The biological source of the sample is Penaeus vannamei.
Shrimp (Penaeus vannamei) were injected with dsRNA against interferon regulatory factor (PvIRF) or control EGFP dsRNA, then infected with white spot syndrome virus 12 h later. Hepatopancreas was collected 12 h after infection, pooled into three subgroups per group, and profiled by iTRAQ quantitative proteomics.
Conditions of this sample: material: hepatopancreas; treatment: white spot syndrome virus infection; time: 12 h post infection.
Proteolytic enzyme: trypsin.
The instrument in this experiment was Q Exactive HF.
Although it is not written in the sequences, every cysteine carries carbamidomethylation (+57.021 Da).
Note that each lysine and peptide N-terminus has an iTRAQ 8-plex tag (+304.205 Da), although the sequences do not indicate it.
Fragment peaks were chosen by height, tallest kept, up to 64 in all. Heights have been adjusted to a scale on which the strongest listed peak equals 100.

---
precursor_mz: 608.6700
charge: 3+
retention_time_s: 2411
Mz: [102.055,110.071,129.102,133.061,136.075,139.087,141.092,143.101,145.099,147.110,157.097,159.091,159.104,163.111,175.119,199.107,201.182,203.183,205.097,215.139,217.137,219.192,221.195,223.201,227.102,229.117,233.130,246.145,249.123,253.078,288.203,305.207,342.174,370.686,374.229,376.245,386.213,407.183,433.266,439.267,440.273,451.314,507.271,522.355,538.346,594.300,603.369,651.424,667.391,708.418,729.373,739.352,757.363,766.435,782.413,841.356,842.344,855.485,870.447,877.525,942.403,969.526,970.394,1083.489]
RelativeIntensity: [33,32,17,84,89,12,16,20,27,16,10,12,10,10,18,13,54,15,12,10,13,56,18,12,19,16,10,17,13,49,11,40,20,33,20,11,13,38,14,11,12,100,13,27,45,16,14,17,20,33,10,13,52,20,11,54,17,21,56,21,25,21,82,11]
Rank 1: SDSYIVFGEAK
P(correct): 0.99
Modifications: only the fixed ones
Monoisotopic mass: 1822.9926 Da
Bonds covered: 8 of 10
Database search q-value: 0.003
Organism: Penaeus vannamei
Observed mass: 1822.988 Da
Peptide ends: one end was not made by the enzyme
Residues the ladder does not order: S1-D2, G8-E9
Assignments: Imm-E at 102.055; Imm-Y at 136.075; y1 at 451.314; b2 at 507.271; y2 at 522.355; b3 at 594.300; y4 at 708.418; a4 at 729.373; b4-H2O at 739.352; b4 at 757.363; y5 at 855.485; b5 at 870.447; b6 at 969.526